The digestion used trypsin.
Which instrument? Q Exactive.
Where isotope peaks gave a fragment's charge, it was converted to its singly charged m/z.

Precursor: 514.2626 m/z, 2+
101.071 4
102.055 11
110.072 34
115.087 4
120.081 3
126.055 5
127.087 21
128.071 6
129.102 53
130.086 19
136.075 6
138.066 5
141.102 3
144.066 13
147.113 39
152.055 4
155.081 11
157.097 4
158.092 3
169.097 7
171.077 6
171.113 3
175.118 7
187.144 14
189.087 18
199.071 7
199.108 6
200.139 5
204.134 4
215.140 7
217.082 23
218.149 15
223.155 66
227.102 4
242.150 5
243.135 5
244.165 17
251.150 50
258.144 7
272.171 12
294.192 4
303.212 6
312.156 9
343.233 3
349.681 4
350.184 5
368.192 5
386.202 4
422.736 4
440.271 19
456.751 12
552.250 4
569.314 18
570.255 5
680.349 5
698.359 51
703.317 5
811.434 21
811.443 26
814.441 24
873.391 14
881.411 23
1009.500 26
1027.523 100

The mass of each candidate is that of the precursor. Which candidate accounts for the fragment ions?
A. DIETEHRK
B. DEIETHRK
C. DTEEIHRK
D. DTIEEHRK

D. b and y ion matches: 6 for A, 5 for B, 7 for C and 10 for D.

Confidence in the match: confident
Fragment assignments: 147.113 is y1; 303.212 is y2; 440.271 is y3; 569.314 is y4; 698.359 is y5; 349.681 is y5^2+; 811.443 is y6; 456.751 is y7^2+; 217.082 is b2; 881.411 is b7; 129.102 is y1-H2O; 130.086 is y1-NH3; 680.349 is y5-H2O; 199.071 is b2-H2O; 312.156 is b3-H2O; 189.087 is a2; 1027.523 is p; 552.250 is int. EEHR; 102.055 is E immonium; 110.072 is H immonium